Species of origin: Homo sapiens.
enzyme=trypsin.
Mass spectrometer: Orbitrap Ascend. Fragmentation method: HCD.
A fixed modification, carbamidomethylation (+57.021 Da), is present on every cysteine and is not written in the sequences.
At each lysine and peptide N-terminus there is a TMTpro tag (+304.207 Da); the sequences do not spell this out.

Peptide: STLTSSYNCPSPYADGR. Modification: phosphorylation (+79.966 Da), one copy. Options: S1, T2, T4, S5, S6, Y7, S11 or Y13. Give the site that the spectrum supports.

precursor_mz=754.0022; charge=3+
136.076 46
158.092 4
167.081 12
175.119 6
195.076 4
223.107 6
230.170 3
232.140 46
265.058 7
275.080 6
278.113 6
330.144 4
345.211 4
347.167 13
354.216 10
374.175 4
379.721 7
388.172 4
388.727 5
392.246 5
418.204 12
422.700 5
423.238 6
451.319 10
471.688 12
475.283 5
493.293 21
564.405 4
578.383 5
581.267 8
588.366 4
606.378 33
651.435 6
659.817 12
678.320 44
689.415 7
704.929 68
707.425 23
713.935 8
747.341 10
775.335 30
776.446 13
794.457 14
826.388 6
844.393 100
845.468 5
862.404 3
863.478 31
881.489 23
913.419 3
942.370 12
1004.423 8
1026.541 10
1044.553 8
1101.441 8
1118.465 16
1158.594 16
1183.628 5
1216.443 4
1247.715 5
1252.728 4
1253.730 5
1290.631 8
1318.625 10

The modification resides on S11; written in full, STLTSSYNCPS[Phospho]PYADGR. y5 at 581.267 and y6 at 678.320 can be explained by S11 but not by Y13. Ion(s) y8²⁺ at 471.688, y8 at 942.370 and b8 at 1158.594: match for S11, no match for Y7. y8²⁺ at 471.688, b6 at 881.489 and b8 at 1158.594 can be explained by S11 but not by S6.

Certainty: 0.99
Annotated peaks: 136.08: immonium Y, 158.09: y1-NH3, 175.12: y1, 232.14: y2, 265.06: int. PS[Phospho], 275.08: int. NC, 278.11: int. YN, 330.14: y3-NH3, 347.17: y3, 374.18: y7-H3PO4²⁺, 392.25: b1, 418.20: y4, 422.70: y8-H3PO4²⁺, 471.69: y8²⁺, 475.28: b2-H2O, 493.29: b2, 578.38: a3, 581.27: y5, 588.37: b3-H2O, 606.38: b3, 678.32: y6, 689.42: b4-H2O, 707.43: b4, 747.34: y7-H3PO4, 776.45: b5-H2O, 794.46: b5, 844.39: y8-H3PO4, 863.48: b6-H2O, 881.49: b6, 942.37: y8, 1004.42: y9-H3PO4, 1026.54: b7-H2O, 1044.55: b7, 1118.47: y10-H3PO4, 1158.59: b8, 1216.44: y10, 1290.63: a9, 1318.63: b9